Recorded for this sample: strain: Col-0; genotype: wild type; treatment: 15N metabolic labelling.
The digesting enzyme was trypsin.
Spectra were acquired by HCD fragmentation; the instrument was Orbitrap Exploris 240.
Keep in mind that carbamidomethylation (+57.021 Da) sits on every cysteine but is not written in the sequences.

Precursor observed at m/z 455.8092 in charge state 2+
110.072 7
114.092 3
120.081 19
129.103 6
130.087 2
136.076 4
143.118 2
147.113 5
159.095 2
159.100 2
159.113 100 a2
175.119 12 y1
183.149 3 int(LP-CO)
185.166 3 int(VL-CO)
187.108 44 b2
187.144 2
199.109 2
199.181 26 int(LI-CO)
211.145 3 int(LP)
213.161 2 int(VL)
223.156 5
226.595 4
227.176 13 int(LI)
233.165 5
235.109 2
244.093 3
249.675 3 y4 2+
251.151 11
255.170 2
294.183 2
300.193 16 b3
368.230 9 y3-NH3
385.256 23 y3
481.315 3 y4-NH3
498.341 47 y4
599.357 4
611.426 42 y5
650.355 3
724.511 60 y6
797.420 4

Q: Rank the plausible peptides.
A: SVLILPLR
Chance of being right: 0.99
Next best: none close

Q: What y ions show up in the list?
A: y1, y3, y4, y5 and y6.

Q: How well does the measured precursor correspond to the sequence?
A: Calculated m/z: 455.8078; error: +3.0 ppm.

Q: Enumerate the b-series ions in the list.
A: b2 and b3.

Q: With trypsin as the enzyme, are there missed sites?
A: None present.